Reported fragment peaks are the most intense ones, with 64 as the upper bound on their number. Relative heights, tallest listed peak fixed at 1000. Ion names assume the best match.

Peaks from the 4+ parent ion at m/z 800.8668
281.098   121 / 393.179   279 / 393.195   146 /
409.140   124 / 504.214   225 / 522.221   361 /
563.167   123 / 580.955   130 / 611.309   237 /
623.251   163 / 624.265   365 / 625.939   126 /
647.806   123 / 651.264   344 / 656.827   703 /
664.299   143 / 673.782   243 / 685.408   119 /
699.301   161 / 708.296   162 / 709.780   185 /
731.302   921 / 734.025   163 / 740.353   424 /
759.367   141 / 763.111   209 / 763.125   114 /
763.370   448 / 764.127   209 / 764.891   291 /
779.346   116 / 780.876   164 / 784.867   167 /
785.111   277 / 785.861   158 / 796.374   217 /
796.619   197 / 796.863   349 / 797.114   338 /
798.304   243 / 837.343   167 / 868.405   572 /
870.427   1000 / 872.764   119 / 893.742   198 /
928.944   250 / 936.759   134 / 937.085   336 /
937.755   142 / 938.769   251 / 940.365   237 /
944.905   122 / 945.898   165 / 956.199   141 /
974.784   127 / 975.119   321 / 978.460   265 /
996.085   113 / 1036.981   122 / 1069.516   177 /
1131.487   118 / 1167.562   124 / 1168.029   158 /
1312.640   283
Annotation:
611.309  y5
740.353  y6 +E
868.405  y7 +Q
1312.640  y11
656.827  y11 2+
870.427  y15 2+
978.460  y17 2+ +TD
893.742  y23 3+
936.759  y24 3+ +E
763.111  y26 4+ +KL
393.179  b3 +C(+47.98)KL
522.221  b4 +E
651.264  b5 +E
798.304  b6 +M(+15.99)
623.251  b10 2+
673.782  b11 2+ +T
731.302  b12 2+ +D
837.343  b14 2+ +PD
944.905  b16 2+ +SK
504.214  b4-H2O
784.867  prec-CH4SO 4+
796.374  prec-H2O 4+
796.619  prec-NH3 4+
796.863  prec-NH3 4+ M+1
797.114  prec-NH3 4+ M+2
937.085  y24 3+ M+1
Putative peptide: C(+47.98)KLEEM(+15.99)GFKDTDPDSKPFSLQETYEAK (confidence 0.40) or something else (confidence 0.60)

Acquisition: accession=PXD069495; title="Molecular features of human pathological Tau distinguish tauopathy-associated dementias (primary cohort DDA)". Sample species: Homo sapiens. Experimental condition: material: cerebral cortex; clinical group: Alzheimer disease; extract: sarkosyl-insoluble fraction. Digested with trypsin. The instrument was timsTOF Pro.